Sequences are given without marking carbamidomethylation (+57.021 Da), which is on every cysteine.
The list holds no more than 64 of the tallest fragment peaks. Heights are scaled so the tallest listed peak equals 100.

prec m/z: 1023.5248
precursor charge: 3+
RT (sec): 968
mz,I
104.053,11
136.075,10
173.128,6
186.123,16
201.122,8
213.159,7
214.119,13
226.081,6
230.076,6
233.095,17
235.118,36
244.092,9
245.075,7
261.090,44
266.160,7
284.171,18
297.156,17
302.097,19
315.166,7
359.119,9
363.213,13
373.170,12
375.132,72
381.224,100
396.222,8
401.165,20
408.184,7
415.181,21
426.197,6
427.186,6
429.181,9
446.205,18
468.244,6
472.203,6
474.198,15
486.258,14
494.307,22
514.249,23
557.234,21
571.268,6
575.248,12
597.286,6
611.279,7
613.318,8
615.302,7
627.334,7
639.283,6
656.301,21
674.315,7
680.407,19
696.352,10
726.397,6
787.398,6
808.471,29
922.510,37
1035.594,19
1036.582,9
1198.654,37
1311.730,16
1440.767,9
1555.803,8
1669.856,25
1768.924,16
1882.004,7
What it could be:
1. MENVTVLGEDVIVNDELYLNGASVLPHK - 99%
Modifications: none
Elemental formula: C135H218N34O45S
Matched intensity: 85%
Assignments: 381.224 y3 | 375.132 b3 | 261.090 b2 | 922.510 y9 | 1198.654 y11 | 235.118 PH internal | 808.471 y8 | 1669.856 y15 | 494.307 y4 | 656.301 b6-H2O | 557.234 b5-H2O | 415.181 LGED internal | 401.165 GEDV internal | 302.097 GED internal | 680.407 y6 | 1035.594 y10 | 284.171 y2 | 446.205 a4 | 233.095 a2 | 297.156 NVT-H2O internal | 1768.924 y16 | 186.123 NV-CO internal | 1311.730 y12 | 474.198 b4 | 214.119 NV internal | 363.213 y3-H2O | 575.248 b5 | 104.053 imm(M) | 136.075 imm(Y) | 1440.767 y13 | 244.092 EN internal | 359.119 NDE internal | 1555.803 y14 | 396.222 y8-NH3^2 | 201.122 VT internal | 266.160 y2-H2O | 674.315 b6 | 315.166 NVT internal | 245.075 ED internal | 213.159 VL internal | 1882.004 y17 | 226.081 EN-H2O internal | 787.398 b7 | 173.128 VT-CO internal | 472.203 NDEL internal | 230.076 ND internal

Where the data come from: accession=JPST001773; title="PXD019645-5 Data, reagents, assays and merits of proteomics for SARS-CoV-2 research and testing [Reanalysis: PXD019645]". enzyme=trypsin. Instrument | Orbitrap Fusion Lumos.